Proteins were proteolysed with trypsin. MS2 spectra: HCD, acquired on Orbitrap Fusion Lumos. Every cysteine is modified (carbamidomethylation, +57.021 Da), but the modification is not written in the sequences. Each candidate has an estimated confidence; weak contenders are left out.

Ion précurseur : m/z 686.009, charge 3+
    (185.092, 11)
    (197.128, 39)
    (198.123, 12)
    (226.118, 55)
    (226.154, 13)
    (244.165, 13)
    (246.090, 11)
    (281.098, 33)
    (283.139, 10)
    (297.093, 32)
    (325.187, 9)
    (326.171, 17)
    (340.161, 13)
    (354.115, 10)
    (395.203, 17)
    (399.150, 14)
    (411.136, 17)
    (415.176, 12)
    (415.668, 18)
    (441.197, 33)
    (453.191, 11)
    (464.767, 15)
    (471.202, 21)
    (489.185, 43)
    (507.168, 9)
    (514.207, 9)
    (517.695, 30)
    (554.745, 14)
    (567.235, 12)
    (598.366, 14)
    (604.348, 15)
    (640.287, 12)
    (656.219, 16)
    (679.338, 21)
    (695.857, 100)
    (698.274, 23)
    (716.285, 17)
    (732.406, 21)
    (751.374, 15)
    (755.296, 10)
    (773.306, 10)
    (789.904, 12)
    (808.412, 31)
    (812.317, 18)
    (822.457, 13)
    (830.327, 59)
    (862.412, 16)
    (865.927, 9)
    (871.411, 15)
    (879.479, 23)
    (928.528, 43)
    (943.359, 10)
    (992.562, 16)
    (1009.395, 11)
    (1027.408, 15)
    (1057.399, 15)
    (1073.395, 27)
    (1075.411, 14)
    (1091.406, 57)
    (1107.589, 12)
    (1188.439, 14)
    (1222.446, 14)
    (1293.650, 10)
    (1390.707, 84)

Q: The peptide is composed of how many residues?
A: Number of residues: 20.

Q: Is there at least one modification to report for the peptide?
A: No reportable modification.

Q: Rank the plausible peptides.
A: PVEDPQPGEDLGHSGGPLVR
Est. probability: 99%
Alternatives: none close

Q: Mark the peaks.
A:
ion	m/z
y6	598.366
y8	822.457
y9	879.479
y10	992.562
y11	1107.589
y13	1293.650
y14	1390.707
y14^2+	695.857
y16^2+	808.412
y17^2+	865.927
b2	197.128
b3	326.171
b4	441.197
y15-NH3^2+	751.374
internal QPG	283.139
internal GGPL	325.187
internal LGHS	395.203
internal PGED	399.150